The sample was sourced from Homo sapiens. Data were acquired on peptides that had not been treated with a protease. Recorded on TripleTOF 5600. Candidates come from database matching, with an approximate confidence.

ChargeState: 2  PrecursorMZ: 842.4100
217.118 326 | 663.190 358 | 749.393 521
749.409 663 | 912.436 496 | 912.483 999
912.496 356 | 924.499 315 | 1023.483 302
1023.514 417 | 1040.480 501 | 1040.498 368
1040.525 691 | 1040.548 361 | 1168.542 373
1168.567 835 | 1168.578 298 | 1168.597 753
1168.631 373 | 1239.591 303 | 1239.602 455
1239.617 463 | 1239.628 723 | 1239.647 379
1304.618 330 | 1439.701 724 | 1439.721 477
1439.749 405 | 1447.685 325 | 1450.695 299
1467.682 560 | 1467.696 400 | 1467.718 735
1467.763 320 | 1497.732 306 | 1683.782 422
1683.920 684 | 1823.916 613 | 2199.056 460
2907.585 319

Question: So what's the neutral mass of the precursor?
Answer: Computed: 1682.805 Da. Method: (m/z − 1.00728) × 2.

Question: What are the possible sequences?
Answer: ESDLAQQYGVRGYPT
Conf.: high, 99%

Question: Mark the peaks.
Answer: 217.118 (y2+) | 749.393 (y7+) | 1040.525 (y9+) | 1168.578 (y10+) | 1239.617 (y11+) | 1467.718 (y13+) | 1304.618 (b12+) | 1467.682 (b13+) | 1023.483 (y9-NH3+) | 1439.701 (a13+) | 1683.782 (parent+)

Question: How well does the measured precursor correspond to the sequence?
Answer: Computed m/z 842.4023, giving +9.2 ppm error.

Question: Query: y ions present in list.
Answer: y2, y7, y9, y10, y11 and y13.